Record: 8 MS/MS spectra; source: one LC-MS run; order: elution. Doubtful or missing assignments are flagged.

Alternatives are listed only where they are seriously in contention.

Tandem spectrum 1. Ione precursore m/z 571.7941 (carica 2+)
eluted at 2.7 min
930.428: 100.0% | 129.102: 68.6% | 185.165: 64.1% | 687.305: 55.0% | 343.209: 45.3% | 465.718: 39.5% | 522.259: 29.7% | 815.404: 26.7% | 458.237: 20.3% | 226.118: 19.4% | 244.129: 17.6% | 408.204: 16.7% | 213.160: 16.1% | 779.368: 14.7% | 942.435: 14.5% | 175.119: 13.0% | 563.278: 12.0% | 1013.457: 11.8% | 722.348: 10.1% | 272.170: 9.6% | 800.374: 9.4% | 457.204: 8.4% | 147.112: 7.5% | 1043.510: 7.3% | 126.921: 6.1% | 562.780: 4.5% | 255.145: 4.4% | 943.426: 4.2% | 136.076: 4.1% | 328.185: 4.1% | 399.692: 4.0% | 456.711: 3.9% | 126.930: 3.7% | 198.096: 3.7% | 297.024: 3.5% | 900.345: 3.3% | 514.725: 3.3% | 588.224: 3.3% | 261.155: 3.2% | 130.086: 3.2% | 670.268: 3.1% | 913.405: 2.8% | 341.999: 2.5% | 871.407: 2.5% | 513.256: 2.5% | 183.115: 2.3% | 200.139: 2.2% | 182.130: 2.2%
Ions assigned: y1-H2O at 129.102; y1-NH3 at 130.086; immonium Y at 136.076; y1 at 147.112; b2-H2O at 182.130; b2-NH3 at 183.115; b2 at 200.139; y2-NH3 at 244.129; y2 at 261.155; y7 at 722.348; y8 at 779.368; y9 at 942.435
Plausible peptides:
  KAYGPGGSYNK selected as M+1: 90%

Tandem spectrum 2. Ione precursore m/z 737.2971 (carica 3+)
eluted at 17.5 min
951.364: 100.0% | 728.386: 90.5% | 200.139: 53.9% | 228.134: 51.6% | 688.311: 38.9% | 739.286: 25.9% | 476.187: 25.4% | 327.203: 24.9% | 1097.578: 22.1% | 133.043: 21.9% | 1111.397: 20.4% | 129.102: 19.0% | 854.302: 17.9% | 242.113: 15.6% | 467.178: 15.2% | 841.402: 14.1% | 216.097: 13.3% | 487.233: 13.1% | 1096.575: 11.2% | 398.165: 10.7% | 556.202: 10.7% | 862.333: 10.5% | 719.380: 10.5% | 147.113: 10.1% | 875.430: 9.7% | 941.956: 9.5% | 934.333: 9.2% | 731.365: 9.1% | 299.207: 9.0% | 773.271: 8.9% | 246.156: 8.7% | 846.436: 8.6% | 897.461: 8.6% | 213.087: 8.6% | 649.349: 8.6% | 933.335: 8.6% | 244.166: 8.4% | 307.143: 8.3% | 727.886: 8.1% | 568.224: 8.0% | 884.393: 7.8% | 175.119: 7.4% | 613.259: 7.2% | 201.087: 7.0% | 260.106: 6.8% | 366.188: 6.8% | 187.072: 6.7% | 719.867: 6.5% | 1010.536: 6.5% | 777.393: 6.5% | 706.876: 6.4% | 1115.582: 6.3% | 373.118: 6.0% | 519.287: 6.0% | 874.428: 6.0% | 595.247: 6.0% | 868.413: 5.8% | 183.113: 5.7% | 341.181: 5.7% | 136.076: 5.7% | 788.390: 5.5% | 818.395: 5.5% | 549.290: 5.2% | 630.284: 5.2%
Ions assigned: y1-H2O at 129.102; immonium C(cam) at 133.043; y1 at 147.113; a2 at 200.139; internal PD at 213.087; internal QS at 216.097; b2 at 228.134; internal VC[+57.0215] at 260.106; a3 at 299.207; y2 at 307.143; b3 at 327.203; internal C[+57.0215]PD at 373.118; internal PDGQ at 398.165; y3 at 467.178; y8^2+ at 476.187; b4 at 487.233; y9^2+ at 556.202; y4 at 568.224; internal PDGQSQ at 613.259; y6 at 739.286; y15^2+ at 862.333; b8 at 884.393; y16-H2O^2+ at 933.335; y8-NH3 at 934.333; y8 at 951.364; y9 at 1111.397
Plausible peptides:
  NIVC[+57.0215]PDGQSQC[+57.0215]PDGNTC[+57.0215]C[+57.0215]K: 99%

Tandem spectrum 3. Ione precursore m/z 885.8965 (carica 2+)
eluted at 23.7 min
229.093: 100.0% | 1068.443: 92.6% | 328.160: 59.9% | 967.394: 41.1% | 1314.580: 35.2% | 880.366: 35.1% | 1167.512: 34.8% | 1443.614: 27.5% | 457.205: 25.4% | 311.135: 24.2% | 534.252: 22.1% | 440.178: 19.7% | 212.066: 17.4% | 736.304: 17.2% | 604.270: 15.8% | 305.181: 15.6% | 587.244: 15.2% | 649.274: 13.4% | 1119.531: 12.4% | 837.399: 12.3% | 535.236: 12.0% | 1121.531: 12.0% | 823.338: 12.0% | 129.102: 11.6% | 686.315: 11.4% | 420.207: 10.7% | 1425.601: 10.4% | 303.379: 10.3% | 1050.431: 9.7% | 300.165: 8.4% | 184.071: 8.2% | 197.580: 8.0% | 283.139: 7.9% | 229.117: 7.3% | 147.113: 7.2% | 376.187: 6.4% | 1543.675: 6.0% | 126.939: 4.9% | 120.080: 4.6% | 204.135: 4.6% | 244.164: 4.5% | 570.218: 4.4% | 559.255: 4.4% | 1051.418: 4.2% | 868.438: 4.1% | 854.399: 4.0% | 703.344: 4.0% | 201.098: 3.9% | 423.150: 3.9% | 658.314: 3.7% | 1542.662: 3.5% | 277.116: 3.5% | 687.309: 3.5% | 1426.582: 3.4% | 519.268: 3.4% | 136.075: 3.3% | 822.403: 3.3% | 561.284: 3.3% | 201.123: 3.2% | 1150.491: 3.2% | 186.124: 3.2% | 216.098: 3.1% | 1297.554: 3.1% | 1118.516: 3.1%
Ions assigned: immonium F at 120.080; y1-H2O at 129.102; y1 at 147.113; y2-H2O at 186.124; a2 at 201.098; internal VT at 201.123; y2 at 204.135; b2-NH3 at 212.066; b2 at 229.093; internal VE at 229.117; internal EF at 277.116; a3 at 300.165; y3 at 305.181; b3-NH3 at 311.135; b3 at 328.160; internal VEF at 376.187; y4 at 420.207; b4-NH3 at 440.178; b4 at 457.205; y5 at 534.252; b5-NH3 at 587.244; b5 at 604.270; y6 at 649.274; b6-NH3 at 686.315; b6 at 703.344; y7 at 736.304; y8 at 823.338; y9 at 880.366; y10 at 967.394; y11-H2O at 1050.431; y11-NH3 at 1051.418; y11 at 1068.443; y12-NH3 at 1150.491; y12 at 1167.512; y13-NH3 at 1297.554; y13 at 1314.580; y14-H2O at 1425.601; y14-NH3 at 1426.582; y14 at 1443.614; y15 at 1542.662; y15 iso1 at 1543.675
Plausible peptides:
  NNVEFVTSGSSN[+0.9840]NDTGK: 60%
  NNVEFVTSGSSNN[+0.9840]DTGK: 40%
Same sequence; the site is what is uncertain.

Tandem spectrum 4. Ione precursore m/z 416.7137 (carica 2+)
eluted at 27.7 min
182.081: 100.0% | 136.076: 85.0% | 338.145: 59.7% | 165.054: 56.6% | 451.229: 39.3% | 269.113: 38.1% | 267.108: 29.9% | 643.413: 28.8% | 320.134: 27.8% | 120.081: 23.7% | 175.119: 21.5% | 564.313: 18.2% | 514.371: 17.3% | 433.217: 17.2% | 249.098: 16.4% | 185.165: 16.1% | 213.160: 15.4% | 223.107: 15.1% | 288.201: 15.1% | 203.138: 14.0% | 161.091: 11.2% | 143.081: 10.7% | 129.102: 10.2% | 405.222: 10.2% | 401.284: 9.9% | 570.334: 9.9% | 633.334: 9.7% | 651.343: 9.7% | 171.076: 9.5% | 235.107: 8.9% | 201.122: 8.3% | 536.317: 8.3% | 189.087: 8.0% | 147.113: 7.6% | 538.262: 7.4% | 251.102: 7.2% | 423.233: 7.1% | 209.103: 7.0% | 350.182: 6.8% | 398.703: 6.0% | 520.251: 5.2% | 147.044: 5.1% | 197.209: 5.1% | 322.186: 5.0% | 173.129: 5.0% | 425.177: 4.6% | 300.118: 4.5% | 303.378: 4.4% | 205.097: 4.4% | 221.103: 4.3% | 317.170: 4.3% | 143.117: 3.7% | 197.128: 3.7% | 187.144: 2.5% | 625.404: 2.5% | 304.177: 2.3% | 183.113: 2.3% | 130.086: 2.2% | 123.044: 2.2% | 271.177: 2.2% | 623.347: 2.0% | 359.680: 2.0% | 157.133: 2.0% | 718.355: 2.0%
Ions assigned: immonium Y at 136.076; internal LS-CO at 173.129; y1 at 182.081; internal LS-H2O at 183.113; internal LS at 201.122; internal HA at 209.103; b2-H2O at 249.098; y2-H2O at 251.102; b2 at 267.108; y2 at 269.113; b6-H2O^2+ at 317.170; b3-H2O at 320.134; internal HAL at 322.186; b3 at 338.145; a4 at 423.233; b4-H2O at 433.217; b4 at 451.229; a5 at 536.317; b5 at 564.313; a6 at 623.347; b6-H2O at 633.334; b6 at 651.343
Plausible peptides:
  EHALLSY: 98%

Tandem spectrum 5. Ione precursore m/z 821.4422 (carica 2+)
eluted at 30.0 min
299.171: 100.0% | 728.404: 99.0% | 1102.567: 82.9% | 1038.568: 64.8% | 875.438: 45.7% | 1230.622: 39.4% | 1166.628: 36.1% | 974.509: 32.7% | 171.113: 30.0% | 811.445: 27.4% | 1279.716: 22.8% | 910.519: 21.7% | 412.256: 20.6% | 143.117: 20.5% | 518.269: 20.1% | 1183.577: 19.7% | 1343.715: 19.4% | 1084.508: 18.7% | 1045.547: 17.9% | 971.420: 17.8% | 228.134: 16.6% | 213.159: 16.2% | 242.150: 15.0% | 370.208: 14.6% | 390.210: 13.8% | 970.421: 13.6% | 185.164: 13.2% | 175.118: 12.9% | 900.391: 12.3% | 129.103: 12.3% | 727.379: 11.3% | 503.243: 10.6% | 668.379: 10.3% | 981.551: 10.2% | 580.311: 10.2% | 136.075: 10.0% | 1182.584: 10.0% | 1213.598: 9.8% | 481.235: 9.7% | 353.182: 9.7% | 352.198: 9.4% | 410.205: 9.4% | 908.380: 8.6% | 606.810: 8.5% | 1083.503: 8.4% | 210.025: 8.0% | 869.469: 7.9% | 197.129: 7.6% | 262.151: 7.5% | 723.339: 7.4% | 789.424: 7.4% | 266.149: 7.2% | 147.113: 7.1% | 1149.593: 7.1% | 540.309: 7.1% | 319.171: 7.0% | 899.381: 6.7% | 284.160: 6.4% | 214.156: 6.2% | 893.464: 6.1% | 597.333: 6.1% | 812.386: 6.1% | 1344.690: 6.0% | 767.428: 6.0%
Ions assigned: a2 at 143.117; b2 at 171.113; y1 at 175.118; internal QL-CO at 214.156; internal VQ at 228.134; internal QL at 242.150; y2 at 262.151; b3 at 299.171; internal QLQ at 370.208; y3 at 390.210; b4 at 412.256; y4 at 518.269; b5 at 540.309; b6-NH3 at 580.311; b6 at 597.333; y11-H2O^2+ at 606.810; b7 at 668.379; y13-H2O^2+ at 727.379; y6 at 728.404; y7-CH4SO at 811.445; y7 at 875.438; y8 at 974.509; y9-CH4SO at 981.551; y10-CH4SO at 1038.568; y9 at 1045.547; y10 at 1102.567; y11-CH4SO at 1166.628; y11-NH3 at 1213.598; y11 at 1230.622; y12-CH4SO at 1279.716; y12 at 1343.715
Plausible peptides:
  AVQLQGAVM[+15.9949]PIQQSR: 99%

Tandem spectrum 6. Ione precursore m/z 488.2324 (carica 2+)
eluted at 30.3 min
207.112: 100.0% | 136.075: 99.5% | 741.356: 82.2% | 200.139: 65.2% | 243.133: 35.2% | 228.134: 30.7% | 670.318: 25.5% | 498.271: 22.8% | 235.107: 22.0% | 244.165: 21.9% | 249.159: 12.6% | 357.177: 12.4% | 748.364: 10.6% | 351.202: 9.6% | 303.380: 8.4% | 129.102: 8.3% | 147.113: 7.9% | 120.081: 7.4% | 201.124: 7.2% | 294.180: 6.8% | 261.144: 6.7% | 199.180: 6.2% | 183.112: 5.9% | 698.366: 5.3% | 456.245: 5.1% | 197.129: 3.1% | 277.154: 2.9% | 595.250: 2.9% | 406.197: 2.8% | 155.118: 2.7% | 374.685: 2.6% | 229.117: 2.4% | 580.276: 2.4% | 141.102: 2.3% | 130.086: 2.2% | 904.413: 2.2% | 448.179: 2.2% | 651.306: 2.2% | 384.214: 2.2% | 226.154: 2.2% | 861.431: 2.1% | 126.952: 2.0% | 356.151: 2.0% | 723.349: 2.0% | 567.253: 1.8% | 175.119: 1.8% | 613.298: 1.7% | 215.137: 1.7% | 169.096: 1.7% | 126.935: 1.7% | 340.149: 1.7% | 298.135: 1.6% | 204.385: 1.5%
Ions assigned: immonium F at 120.081; y1-H2O at 129.102; y1-NH3 at 130.086; immonium Y at 136.075; y1 at 147.113; a2 at 207.112; b2 at 235.107; y2-NH3 at 277.154; y2 at 294.180; y3 at 351.202; y4 at 498.271; y5 at 613.298; y6 at 670.318; y7-H2O at 723.349; y7 at 741.356; y8 at 904.413
Plausible peptides:
  AYAGDFGFK: 99%

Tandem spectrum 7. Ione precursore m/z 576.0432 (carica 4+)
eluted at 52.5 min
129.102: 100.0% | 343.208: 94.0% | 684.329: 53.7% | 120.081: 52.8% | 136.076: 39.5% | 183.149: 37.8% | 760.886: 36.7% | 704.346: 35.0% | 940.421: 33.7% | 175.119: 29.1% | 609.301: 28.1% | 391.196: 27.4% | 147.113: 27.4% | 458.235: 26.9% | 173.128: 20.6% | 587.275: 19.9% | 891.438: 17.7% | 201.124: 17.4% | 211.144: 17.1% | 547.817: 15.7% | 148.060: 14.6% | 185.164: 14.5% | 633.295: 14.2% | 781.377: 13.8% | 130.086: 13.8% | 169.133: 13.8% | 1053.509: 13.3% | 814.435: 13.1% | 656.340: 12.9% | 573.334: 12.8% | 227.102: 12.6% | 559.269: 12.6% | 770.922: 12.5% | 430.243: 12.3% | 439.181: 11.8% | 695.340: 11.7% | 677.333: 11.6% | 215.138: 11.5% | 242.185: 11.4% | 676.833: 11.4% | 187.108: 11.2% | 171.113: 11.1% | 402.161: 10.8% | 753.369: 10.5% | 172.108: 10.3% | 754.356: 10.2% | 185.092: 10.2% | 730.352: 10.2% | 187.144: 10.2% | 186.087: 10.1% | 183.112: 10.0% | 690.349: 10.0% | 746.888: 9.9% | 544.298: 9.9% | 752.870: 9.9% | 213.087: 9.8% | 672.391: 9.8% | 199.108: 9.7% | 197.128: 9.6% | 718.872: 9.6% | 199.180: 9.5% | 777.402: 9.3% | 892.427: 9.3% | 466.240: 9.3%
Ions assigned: immonium F at 120.081; y3^2+ at 172.108; y1 at 175.119; b2 at 242.185; y3 at 343.208; y7^2+ at 391.196; internal PPED at 439.181; y4 at 458.235; y5 at 587.275; y6 at 684.329; b11-NH3^2+ at 695.340; y7 at 781.377
Plausible peptides:
  IKQ[+0.9840]FEEEMEKLLPPEDPAR selected as M+1: 75%
  IKQFEEEMEKLLPPEDPAR selected as M+2: 15%
Either deamidation, or the instrument picked a heavier isotope.

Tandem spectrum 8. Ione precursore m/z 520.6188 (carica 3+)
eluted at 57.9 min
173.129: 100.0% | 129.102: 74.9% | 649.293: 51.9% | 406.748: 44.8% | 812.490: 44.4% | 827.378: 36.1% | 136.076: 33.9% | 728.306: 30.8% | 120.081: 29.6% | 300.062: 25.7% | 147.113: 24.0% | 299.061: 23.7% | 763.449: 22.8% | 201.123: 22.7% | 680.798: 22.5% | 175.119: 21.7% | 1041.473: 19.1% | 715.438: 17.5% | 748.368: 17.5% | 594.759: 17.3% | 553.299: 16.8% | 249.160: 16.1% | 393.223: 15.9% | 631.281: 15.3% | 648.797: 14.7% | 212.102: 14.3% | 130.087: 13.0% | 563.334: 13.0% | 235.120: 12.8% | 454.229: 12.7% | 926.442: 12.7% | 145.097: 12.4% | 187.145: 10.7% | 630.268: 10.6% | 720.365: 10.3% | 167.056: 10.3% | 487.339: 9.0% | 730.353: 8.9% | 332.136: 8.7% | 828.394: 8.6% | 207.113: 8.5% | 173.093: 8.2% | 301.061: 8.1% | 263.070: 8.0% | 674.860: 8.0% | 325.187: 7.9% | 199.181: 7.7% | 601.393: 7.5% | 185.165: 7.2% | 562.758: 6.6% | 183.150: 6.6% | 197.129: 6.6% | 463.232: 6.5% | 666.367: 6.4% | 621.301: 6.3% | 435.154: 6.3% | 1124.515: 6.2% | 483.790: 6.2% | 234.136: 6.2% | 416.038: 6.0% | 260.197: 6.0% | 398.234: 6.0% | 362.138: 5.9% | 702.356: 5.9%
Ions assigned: nothing assigned
Plausible peptides: no confident match

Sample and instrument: enzyme=trypsin. Fragmentation used: HCD.